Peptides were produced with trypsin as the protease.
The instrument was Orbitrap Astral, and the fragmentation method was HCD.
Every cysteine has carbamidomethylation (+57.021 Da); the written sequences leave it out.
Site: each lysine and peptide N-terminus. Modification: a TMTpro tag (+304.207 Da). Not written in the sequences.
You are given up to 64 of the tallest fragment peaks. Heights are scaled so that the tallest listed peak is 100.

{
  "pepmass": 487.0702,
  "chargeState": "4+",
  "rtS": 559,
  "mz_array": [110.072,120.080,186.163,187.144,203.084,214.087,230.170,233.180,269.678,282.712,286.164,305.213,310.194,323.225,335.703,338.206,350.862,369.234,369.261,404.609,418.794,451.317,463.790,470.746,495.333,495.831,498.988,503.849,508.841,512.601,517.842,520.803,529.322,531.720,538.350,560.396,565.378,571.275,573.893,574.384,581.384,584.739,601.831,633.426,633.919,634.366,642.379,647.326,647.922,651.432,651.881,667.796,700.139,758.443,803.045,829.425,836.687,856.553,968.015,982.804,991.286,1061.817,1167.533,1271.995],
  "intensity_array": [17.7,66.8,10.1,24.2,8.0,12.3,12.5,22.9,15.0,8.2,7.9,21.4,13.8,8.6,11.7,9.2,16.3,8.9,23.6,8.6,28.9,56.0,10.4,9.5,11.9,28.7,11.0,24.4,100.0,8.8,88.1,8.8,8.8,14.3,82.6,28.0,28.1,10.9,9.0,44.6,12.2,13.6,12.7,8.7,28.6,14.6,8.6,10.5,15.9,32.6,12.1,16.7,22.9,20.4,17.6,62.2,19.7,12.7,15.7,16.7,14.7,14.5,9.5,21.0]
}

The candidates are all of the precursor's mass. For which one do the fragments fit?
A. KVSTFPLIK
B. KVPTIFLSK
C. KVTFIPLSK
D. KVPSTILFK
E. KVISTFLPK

KVPTIFLSK, listed as B. Counting the matched b and y ions gives 3 for A, 9 for B, 7 for C, 3 for D and 3 for E.

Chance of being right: 0.99
Assigned peaks: 508.841 = b4-H2O++; 517.842 = b4++; 538.350 = y2; 120.080 = imm(F); 451.317 = y1; 574.384 = b5++; 651.432 = y3; 418.794 = b2++; 565.378 = b5-H2O++; 369.261 = b1++; 305.213 = whole tag; 647.922 = b6++; 269.678 = y2++; 633.426 = y3-H2O